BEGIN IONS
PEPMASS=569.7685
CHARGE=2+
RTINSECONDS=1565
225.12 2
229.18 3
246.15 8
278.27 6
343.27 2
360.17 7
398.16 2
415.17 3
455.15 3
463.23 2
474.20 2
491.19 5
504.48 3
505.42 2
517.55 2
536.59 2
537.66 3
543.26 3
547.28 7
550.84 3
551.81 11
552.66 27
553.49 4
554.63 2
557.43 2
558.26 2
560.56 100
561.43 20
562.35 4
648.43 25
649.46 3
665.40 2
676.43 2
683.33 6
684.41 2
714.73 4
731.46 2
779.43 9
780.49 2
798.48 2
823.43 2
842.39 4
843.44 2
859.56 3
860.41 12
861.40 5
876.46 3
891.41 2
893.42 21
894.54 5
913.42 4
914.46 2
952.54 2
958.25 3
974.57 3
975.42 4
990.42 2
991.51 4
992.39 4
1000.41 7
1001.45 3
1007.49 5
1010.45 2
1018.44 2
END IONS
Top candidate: MNNMTSDVVK (confidence 99%)
PTMs: none; Chemical formula: C45H79N13O17S2; Calculated mass: 1137.5158 Da; Explained intensity: 51%; Bond coverage: 6 of 9; Neutral mass: 1137.522 Da
Fragment annotation: y(5)+ 547.28; y(6)+ 648.43; y(7)+ 779.43; y(8)+ 893.42; y(9)+ 1007.49; b(3)+ 360.17; b(4)+ 491.19; b(9)+ 992.39; b(4)-NH3+ 474.20; b(9)-NH3+ 975.42; b(2)+ or y(2)+ 246.15; parent-H2O++ 560.56; y(6)+ M+1 649.46; y(7)+ M+1 780.49; y(8)+ M+1 894.54

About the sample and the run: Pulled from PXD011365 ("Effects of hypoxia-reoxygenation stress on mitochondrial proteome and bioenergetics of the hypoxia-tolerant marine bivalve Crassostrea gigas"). Sample source (organism): Magallana gigas. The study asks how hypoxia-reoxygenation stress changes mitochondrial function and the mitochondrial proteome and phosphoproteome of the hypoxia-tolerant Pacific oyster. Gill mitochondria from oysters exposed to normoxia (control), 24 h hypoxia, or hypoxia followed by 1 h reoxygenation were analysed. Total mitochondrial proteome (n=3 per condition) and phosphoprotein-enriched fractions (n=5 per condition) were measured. Conditions of this sample: material: gill mitochondria. Enzymatic digestion was performed using trypsin. Fragmentation | CID. MS2 resolution: low (0.5 m/z tolerance).